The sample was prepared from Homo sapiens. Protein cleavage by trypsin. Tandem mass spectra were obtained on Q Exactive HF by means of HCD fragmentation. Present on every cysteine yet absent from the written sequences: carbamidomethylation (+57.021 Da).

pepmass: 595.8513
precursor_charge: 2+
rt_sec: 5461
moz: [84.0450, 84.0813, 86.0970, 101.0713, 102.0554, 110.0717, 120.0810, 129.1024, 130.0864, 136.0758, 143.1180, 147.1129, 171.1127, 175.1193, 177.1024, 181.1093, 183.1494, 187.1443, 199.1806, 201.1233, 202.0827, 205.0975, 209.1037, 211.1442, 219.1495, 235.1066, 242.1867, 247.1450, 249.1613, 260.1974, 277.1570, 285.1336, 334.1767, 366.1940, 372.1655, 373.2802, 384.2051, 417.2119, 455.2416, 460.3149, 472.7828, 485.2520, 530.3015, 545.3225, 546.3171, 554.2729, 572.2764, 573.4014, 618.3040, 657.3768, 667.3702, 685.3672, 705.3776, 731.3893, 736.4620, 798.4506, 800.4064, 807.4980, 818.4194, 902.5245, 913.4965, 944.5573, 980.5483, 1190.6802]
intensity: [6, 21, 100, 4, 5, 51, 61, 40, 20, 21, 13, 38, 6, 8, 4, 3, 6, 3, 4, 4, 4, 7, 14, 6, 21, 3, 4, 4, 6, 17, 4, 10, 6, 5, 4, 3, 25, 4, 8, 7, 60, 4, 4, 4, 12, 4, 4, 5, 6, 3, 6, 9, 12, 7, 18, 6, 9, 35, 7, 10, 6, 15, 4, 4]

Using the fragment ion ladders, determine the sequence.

Neutral mass 1189.688 Da (precursor m/z 595.8513, 2+).

y series from the C-terminal end, starting value H2O + H+ (19.018):
y1 147.1129: +128.0951 = K
y2 260.1974: +113.0845 = L/I
y3 373.2802: +113.0828 = L/I
y4 460.3149: +87.0347 = S
y5 573.4014: +113.0865 = L/I
y6 736.4620: +163.0606 = Y
y7 807.4980: +71.0360 = A
y8 944.5573: +137.0593 = H
Gap between the last y ion and the whole peptide (MH+): 246.14 = possibly F + V

Stepping through the b ions from the N-terminus, beginning from a proton (1.007):
b2 247.1450: +246.1377 = possibly F + V
b3 384.2051: +137.0601 = H
b4 455.2416: +71.0365 = A
b5 618.3040: +163.0624 = Y
b6 731.3893: +113.0853 = L/I
b7 818.4194: +87.0301 = S
How far from the last b ion to MH+ minus water? 354.27 = an open gap

Reading, N- to C-terminus: [gap 246.1377]HAYLSLLK (unresolved stretches are given as masses). Mass does not tell L from I, so L stands for either.

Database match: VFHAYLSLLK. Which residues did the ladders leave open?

VF weighs 246.137, for the gap of 246.1377.
The whole peptide comes to 1189.686 Da, against 1189.688 measured.

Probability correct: 99%
Fragment matches:
imm K-NH3	84.0813
imm L/I	86.0970
imm H	110.0717
imm F	120.0810
y1-H2O	129.1024
y1-NH3	130.0864
imm Y	136.0758
y1	147.1129
int HA-CO	181.1093
int LS	201.1233
int HA	209.1037
a2	219.1495
int AY	235.1066
y2-H2O	242.1867
b2	247.1450
int YL-CO	249.1613
y2	260.1974
int YL	277.1570
int FH	285.1336
b6^2	366.1940
int HAY	372.1655
y3	373.2802
b3	384.2051
b4	455.2416
y4	460.3149
y8^2	472.7828
int HAYL	485.2520
y9^2	546.3171
y5	573.4014
b5	618.3040
b6	731.3893
y6	736.4620
b7-H2O	800.4064
y7	807.4980
b7	818.4194
b8-H2O	913.4965
y8	944.5573